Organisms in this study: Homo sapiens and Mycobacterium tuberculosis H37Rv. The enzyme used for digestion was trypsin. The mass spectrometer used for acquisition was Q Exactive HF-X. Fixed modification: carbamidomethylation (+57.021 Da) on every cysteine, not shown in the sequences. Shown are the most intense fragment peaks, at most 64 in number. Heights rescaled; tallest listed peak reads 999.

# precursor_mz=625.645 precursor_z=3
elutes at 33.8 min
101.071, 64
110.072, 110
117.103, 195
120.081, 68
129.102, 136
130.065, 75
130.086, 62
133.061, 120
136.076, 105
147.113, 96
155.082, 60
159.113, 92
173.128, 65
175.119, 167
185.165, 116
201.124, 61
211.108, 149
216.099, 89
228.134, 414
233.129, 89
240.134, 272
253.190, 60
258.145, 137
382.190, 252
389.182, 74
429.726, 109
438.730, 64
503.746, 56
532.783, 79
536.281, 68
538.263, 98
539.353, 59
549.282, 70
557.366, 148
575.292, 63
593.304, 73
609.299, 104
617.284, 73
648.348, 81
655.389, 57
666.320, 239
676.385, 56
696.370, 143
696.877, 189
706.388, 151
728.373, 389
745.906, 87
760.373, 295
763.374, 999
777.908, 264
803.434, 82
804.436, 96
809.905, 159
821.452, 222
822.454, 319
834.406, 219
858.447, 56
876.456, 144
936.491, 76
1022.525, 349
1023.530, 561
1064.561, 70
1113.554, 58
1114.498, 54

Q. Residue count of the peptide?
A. Residue count: 18.

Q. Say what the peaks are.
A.
110.072: imm H
136.076: imm Y
175.119: y1
201.124: a2
211.108: b2-H2O
228.134: GIG internal
240.134: GLS-H2O internal
258.145: GLS internal
382.190: y7²⁺
389.182: PGAY internal
438.730: b9-H2O²⁺
536.281: b5
538.263: y4
575.292: b6-H2O
593.304: b6
609.299: y5
666.320: y6
706.388: b7
763.374: y7
834.406: y8
876.456: b9-H2O

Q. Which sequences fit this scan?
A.
1. EVHGIGLSTM[Oxidation]APGAYAER [90%]

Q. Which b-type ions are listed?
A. b5, b6 and b7.

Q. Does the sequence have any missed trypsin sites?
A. None.

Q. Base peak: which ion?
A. Identity of m/z 763.374: y7 - the last 7 residues (PGAYAER), charge 1+.

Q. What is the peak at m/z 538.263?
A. The identity of the m/z 538.263 peak is y4: the last 4 residues (YAER), charge 1+.